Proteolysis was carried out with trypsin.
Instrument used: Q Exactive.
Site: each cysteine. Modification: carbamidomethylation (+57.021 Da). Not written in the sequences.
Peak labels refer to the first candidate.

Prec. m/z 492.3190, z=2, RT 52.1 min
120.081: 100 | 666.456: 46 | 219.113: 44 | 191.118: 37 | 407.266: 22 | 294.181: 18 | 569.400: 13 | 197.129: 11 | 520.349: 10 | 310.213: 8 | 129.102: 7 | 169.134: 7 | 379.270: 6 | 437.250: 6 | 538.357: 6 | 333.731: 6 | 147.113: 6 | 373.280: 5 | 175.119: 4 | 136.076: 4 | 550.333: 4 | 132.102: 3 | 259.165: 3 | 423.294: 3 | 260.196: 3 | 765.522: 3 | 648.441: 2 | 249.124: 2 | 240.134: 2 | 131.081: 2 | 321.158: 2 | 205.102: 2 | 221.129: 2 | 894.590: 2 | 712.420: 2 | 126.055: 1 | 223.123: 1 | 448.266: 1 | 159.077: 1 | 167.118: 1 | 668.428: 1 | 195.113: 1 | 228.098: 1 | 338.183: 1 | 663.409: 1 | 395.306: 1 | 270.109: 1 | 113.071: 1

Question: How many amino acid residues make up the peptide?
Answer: Number of residues: 9.

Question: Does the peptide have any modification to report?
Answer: No modifications to list.

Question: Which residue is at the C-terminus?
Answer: Lysine, K.

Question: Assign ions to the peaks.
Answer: Imm-F (120.081); y1-H2O (129.102); y1 (147.113); internal PP-CO (167.118); internal VP-CO (169.134); a2 (191.118); internal PP (195.113); internal VP (197.129); b2 (219.113); y2 (260.196); internal VPP (294.181); internal PVI (310.213); y6++ (333.731); y3 (373.280); internal PPVI (407.266); internal PVIL (423.294); internal PPVIL (520.349); y5 (569.400); y6 (666.456); y7 (765.522)

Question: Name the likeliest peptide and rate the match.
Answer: FAVPPVILK
Confidence: very high, 99%